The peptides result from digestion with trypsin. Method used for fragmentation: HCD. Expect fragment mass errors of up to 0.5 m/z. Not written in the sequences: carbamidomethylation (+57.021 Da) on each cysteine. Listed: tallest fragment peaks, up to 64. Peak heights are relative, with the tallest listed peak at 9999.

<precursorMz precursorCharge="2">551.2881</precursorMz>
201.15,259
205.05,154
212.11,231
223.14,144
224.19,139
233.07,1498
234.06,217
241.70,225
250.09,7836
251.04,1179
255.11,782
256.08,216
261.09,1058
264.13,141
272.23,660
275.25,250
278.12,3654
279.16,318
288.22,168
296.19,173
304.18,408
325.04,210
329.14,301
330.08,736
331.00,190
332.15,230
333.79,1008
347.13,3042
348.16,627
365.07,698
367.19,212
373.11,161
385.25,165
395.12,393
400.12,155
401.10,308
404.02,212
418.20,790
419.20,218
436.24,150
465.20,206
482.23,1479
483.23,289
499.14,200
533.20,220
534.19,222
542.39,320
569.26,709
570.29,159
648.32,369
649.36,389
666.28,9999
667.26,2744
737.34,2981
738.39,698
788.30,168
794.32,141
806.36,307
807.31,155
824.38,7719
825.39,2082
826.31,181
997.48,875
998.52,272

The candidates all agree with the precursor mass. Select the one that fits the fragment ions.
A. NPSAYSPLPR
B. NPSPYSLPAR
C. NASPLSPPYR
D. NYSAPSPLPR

NYSAPSPLPR (D). The counts of b and y ions that match are 7 for A, 2 for B, 4 for C and 12 for D.

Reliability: confident
Peak labels:
mz,ion
250.09,a2
255.11,y2-NH3
261.09,b2-NH3
272.23,y2
278.12,b2
333.79,y6++
347.13,b3-H2O
365.07,b3
367.19,y3-H2O
418.20,b4-H2O
465.20,y4-NH3
482.23,y4
483.23,y4 isotope
533.20,b5
542.39,prec-H2O++
569.26,y5
570.29,y5 isotope
648.32,y6-H2O
649.36,y6-NH3
666.28,y6
667.26,y6 isotope
737.34,y7
738.39,y7 isotope
806.36,y8-H2O
824.38,y8
825.39,y8 isotope